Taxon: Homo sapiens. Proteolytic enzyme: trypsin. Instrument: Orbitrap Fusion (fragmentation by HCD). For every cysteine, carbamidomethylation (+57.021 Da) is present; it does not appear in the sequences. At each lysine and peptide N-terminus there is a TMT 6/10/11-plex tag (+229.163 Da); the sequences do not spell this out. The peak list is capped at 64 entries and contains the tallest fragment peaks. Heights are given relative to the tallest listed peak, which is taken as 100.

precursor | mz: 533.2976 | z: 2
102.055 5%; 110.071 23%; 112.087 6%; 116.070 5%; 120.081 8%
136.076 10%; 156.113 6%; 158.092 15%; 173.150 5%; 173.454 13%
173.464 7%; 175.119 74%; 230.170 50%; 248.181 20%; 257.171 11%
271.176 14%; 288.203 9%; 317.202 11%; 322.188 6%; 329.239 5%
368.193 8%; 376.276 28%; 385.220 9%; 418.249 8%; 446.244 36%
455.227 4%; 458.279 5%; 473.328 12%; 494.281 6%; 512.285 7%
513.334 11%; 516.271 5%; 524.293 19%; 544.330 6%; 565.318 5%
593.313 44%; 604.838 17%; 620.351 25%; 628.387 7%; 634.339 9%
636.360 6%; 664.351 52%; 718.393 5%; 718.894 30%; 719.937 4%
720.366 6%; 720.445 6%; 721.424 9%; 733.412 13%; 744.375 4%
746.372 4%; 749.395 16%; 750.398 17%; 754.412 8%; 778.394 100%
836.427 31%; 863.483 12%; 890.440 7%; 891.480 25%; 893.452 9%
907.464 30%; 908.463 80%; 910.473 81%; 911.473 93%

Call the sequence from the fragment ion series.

With m/z 533.2976 and charge 2+, the precursor has a neutral mass of 1064.581 Da.

y-ion series, C-terminus onward, starting at 19.018 (water plus a proton):
y1 175.119: +156.101 = R
y2 288.203: +113.084 = L/I
y(n) 620.351: +332.148 = a gap, left open
y(n) 749.395: +129.044 = E
Gap between the last y ion and the whole peptide (MH+): 316.19 = S with the terminal +229.16

Take a proton (1.007) as the start and read the b series from the N-terminus:
b1 317.202: +316.195 = S with the terminal +229.16
b2 446.244: +129.042 = E
b3 593.313: +147.069 = F
b4 664.351: +71.038 = A
b5 778.394: +114.043 = N
b6 891.480: +113.086 = L/I
Delta (MH+ - H2O - last b): 156.10 = R

The matching sequence is SEFANLR, which has a calculated mass of 1064.582 Da. The masses do not tell L from I, so that choice is not read from the ladders.

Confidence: 99%
What each peak is:
778.394  b5+
175.119  y1+
664.351  b4+
230.170  tag ion
593.313  b3+
446.244  b2+
620.351  y5+
891.480  b6+
524.293  precursor-H2O++
750.398  a5+
749.395  y6+
158.092  y1-NH3+
271.176  y2-NH3+
863.483  a6+
317.202  b1+
385.220  y3-NH3+
288.203  y2+
120.081  imm(F)
418.249  a2+
636.360  a4+
112.087  imm(R-NH3)
565.318  a3+
102.055  imm(E)